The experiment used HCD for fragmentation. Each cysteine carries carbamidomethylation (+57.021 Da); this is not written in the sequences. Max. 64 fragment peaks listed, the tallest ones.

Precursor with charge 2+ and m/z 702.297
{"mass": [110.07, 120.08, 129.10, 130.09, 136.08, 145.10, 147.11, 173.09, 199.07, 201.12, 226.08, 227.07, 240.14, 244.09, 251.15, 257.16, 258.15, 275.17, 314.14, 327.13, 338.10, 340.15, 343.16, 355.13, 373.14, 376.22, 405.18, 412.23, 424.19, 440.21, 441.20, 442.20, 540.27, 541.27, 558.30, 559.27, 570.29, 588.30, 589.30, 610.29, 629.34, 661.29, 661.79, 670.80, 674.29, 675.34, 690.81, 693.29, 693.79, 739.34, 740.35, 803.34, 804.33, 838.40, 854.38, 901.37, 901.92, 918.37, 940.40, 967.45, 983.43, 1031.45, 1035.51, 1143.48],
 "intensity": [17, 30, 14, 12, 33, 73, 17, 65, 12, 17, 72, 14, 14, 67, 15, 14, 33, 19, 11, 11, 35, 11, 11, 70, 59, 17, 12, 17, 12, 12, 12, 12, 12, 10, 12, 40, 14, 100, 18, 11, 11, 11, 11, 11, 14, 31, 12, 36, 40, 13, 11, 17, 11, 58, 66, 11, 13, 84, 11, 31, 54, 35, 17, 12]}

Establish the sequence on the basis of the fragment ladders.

The 2+ precursor ion, m/z 702.297, has neutral mass 1402.579 Da.

y ions read from the C-terminal end; the starting point is water plus a proton (19.018):
y1 147.11: +128.09 = K
y2 275.17: +128.06 = Q
y3 412.23: +137.06 = H
y4 559.27: +147.04 = M(+15.99)
y5 674.29: +115.02 = D
y6 803.34: +129.05 = E
y7 918.37: +115.03 = D
y8 1031.45: +113.08 = L/I
Difference between MH+ and the last y ion: 372.14 = a gap that this step does not resolve

b ladder, starting at 1.007 for a proton, read from the N-terminus:
b2 244.09: +243.08 = possibly D + Q, or E + N, or G + W (order not shown)
b3 373.14: +129.05 = E

Putting the steps together: {243.08}ELDEDM[Oxidation]HQK. This is not a full sequence. Leu and Ile weigh the same, so both are written L.

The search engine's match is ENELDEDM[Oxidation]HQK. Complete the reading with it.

EN accounts for the 243.08 gap (calc. 243.086).
The peptide's calculated mass is 1402.567 Da.

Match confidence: very high
Identified fragments: 110.07 Imm-H; 129.10 y1-H2O; 130.09 y1-NH3; 147.11 y1; 226.08 b2-H2O; 227.07 b2-NH3; 244.09 b2; 257.16 y2-H2O; 258.15 y2-NH3; 275.17 y2; 355.13 b3-H2O; 373.14 b3; 412.23 y3; 559.27 y4; 610.29 y5-CH4SO; 674.29 y5; 693.29 parent-H2O^2; 693.79 parent-NH3^2; 739.34 y6-CH4SO; 803.34 y6; 918.37 y7; 967.45 y8-CH4SO; 1031.45 y8